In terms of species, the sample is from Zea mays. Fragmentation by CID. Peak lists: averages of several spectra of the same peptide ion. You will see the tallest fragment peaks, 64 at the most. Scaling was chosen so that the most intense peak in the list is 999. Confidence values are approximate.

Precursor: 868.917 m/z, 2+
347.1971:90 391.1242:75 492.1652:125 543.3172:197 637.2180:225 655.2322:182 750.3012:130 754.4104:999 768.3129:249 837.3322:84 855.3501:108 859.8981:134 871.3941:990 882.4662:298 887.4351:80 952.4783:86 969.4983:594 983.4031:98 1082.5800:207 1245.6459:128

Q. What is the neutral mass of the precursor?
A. Computed: 1735.819 Da. Method: (m/z − 1.00728) × 2.

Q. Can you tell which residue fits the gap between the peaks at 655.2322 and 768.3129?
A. Here the gap is 113.0807, a match for leucine or isoleucine (L/I) with its residue mass of 113.0841.

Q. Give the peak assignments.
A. 347.1971 (y3) | 543.3172 (y5) | 754.4104 (y7) | 882.4662 (y8) | 969.4983 (y9) | 1082.5800 (y10) | 1245.6459 (y11) | 391.1242 (b4) | 492.1652 (b5) | 655.2322 (b6) | 768.3129 (b7) | 855.3501 (b8) | 983.4031 (b9) | 952.4783 (y9-NH3) | 637.2180 (b6-H2O) | 750.3012 (b7-H2O) | 837.3322 (b8-H2O) | 859.8981 (parent-H2O++)

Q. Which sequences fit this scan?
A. DSMGTYLSQPNPVTAR
Estimated probability: 99%

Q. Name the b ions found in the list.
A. b4, b5, b6, b7, b8 and b9.